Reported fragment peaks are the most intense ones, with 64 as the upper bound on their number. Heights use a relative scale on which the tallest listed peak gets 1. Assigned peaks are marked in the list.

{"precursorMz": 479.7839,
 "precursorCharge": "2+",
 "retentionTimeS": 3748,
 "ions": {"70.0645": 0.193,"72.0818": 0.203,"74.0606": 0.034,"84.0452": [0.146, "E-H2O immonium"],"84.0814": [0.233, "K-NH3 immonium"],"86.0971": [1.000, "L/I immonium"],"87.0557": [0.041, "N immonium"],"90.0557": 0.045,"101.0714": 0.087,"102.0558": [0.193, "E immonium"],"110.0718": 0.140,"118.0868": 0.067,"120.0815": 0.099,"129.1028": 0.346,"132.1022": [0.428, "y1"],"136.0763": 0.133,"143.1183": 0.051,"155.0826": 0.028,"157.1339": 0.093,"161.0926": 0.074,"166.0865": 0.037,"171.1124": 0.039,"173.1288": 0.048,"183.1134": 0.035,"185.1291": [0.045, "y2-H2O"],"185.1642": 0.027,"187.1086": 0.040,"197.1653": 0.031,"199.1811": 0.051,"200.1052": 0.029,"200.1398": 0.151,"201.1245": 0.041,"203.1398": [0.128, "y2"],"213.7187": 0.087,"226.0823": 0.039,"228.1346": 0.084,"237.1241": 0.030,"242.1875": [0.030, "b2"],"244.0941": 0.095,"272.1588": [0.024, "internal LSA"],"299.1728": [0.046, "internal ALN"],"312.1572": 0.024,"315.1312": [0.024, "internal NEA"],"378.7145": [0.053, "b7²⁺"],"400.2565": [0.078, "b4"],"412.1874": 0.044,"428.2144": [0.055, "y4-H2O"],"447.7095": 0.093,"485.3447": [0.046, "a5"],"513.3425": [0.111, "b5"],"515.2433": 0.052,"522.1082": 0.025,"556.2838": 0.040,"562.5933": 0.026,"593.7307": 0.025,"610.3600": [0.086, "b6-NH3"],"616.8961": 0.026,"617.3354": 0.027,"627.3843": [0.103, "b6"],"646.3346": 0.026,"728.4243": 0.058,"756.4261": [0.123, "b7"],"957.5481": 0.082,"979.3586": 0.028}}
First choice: KLSALNEAL
Probability correct: 0.99
Alternative assignments: none close
Chemical formula: C42H75N11O14
Mass error: +3.9 ppm
Bonds covered: 6 of 8
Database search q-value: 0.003
Protein's organism: Homo sapiens
Observed mass: 957.553 Da

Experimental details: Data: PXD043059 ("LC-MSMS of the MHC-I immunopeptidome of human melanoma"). This sample is of Homo sapiens origin. Recorded for this sample: extract: MHC class I immunoprecipitated peptides. No digest: the peptides were measured without adding a protease. The instrument used was orbitrap.